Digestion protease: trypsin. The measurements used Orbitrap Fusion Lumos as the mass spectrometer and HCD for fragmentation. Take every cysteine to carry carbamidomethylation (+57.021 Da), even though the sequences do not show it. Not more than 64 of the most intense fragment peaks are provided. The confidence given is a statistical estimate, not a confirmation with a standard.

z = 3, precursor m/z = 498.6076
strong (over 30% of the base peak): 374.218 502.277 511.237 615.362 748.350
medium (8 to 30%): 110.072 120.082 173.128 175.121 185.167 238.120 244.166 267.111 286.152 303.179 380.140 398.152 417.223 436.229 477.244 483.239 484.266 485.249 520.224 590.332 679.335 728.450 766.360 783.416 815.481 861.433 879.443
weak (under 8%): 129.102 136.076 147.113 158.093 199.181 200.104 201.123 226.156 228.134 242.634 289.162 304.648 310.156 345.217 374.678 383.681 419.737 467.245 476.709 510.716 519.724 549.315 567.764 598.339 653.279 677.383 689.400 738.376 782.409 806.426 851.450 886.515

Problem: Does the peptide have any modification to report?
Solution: No reportable modification.

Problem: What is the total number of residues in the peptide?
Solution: Number of residues: 13.

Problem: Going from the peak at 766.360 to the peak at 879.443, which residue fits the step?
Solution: The distance between the peaks is 113.083, which fits the residue mass of leucine or isoleucine (L/I), 113.084.

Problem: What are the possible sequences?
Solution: HEMLPASLIQAQR (99%)

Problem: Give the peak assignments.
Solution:
| m/z | ion |
|---|---|
| 175.121 | y1 |
| 303.179 | y2 |
| 374.218 | y3 |
| 502.277 | y4 |
| 615.362 | y5 |
| 728.450 | y6 |
| 815.481 | y7 |
| 886.515 | y8 |
| 267.111 | b2 |
| 398.152 | b3 |
| 511.237 | b4 |
| 304.648 | b5²⁺ |
| 679.335 | b6 |
| 766.360 | b7 |
| 383.681 | b7²⁺ |
| 879.443 | b8 |
| 158.093 | y1-NH3 |
| 286.152 | y2-NH3 |
| 484.266 | y4-H2O |
| 485.249 | y4-NH3 |
| 598.339 | y5-NH3 |
| 380.140 | b3-H2O |
| 748.350 | b7-H2O |
| 374.678 | b7-H2O²⁺ |
| 861.433 | b8-H2O |
| 483.239 | a4 |
| 851.450 | a8 |
| 173.128 | int(SL-CO) |
| 200.104 | int(QA) |
| 201.123 | int(SL) |
| 110.072 | imm. H |